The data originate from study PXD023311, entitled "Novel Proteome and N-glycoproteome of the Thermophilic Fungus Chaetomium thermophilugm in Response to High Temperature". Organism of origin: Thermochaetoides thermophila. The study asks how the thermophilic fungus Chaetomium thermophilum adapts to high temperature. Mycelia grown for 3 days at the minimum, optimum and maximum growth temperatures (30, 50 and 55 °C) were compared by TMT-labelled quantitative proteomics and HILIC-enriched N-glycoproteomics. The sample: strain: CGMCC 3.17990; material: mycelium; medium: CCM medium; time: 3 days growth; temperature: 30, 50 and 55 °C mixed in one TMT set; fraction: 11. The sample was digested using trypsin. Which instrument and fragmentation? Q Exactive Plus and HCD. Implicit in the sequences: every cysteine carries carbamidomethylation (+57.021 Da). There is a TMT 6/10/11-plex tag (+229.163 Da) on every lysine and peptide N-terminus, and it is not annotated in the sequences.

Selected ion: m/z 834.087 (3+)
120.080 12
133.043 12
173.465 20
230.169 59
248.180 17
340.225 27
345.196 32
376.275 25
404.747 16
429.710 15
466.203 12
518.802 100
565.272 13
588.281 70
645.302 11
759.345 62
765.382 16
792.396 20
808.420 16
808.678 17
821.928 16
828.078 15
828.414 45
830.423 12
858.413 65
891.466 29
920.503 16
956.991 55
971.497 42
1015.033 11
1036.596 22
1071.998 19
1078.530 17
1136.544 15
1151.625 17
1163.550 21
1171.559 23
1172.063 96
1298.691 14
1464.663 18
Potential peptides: {"DQDGNVLCAFDVEEFRK": "99%"}
Share of listed intensity explained: 70%
Bond coverage: 12 of 16
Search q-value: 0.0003
From protein: 3-isopropylmalate dehydratase (CTHT_0030240, G0S3Q4)
Position in protein: 696-712
Residues whose order the peaks leave open: Q2-D3, C8-A9, V12-E13, F15-R16
Assignments:
mz,ion
518.80,y6++
588.28,b3
858.41,b6
759.35,b5
230.17,intact tag
956.99,y14++
828.41,parent-NH3+++
971.50,b7
345.20,b1
340.23,y3++
376.28,y1
1036.60,y6
1464.66,b11
1151.63,y7
1078.53,y16++
821.93,y11++
765.38,y10++
920.50,y5-NH3
404.75,y4++
828.08,parent-H2O+++
1298.69,y8
830.42,a6
133.04,Imm-C(cam)
120.08,Imm-F
645.30,b4